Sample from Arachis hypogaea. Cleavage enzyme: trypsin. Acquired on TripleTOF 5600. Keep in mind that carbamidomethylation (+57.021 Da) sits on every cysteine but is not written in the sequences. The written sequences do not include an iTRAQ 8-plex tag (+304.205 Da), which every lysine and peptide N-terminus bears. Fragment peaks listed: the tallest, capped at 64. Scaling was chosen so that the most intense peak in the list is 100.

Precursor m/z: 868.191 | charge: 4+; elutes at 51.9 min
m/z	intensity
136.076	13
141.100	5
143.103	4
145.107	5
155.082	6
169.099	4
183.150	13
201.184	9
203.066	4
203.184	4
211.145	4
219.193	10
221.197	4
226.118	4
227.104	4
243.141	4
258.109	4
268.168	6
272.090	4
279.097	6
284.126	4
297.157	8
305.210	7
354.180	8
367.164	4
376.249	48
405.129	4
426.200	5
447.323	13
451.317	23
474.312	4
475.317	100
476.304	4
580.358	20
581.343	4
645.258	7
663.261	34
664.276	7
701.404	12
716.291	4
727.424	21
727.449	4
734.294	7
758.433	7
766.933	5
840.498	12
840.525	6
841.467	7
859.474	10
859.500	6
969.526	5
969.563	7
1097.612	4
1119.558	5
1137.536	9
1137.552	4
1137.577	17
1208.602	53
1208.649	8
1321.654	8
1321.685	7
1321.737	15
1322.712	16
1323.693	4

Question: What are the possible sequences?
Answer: {"AVPEGTYDAIIVDSSDPIGPAQELFEK": "confident"}

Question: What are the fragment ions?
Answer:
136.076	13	imm Y
141.100	5	int(PA-CO)
143.103	4	n/a
145.107	5	n/a
155.082	6	int(GP)
169.099	4	int(PA)
183.150	13	int(PI-CO)
201.184	9	n/a
203.066	4	int(DS)
203.184	4	n/a
211.145	4	int(PI)
219.193	10	n/a
221.197	4	n/a
226.118	4	int(GPA)
227.104	4	int(PE)
243.141	4	n/a
258.109	4	int(QE)
268.168	6	int(PIG)
272.090	4	n/a
279.097	6	int(YD)
284.126	4	int(PEG)
297.157	8	int(PAQ)
305.210	7	whole tag
354.180	8	int(GPAQ)
367.164	4	n/a
376.249	48	b1
405.129	4	int(DSSD)
426.200	5	int(PAQE)
447.323	13	a2
451.317	23	y1
474.312	4	n/a
475.317	100	b2
476.304	4	n/a
580.358	20	y2
581.343	4	n/a
645.258	7	n/a
663.261	34	int(PEGTYD)
664.276	7	int(PEGTYD) M+1
701.404	12	b4
716.291	4	n/a
727.424	21	y3
727.449	4	n/a
734.294	7	n/a
758.433	7	b5
766.933	5	y11 2+
840.498	12	n/a
840.525	6	y4
841.467	7	b6-H2O
859.474	10	b6
859.500	6	n/a
969.526	5	n/a
969.563	7	y5
1097.612	4	y6
1119.558	5	b8-H2O
1137.536	9	n/a
1137.552	4	n/a
1137.577	17	b8
1208.602	53	b9
1208.649	8	n/a
1321.654	8	n/a
1321.685	7	b10
1321.737	15	n/a
1322.712	16	y9
1323.693	4	n/a

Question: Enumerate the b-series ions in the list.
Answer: b1, b2, b4, b5, b6, b8, b9 and b10.

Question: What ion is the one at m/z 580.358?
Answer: m/z: 580.358 | Ion: y2 | Description: the last 2 residues (EK), charge 1+

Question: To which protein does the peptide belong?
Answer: spermidine synthase (Ahy_B05g078290, A0A444Z6Q9), residues 208 to 234 (not unique: other genes encoding it, 1).

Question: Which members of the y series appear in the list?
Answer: y1, y2, y3, y4, y5, y6, y9 and y11.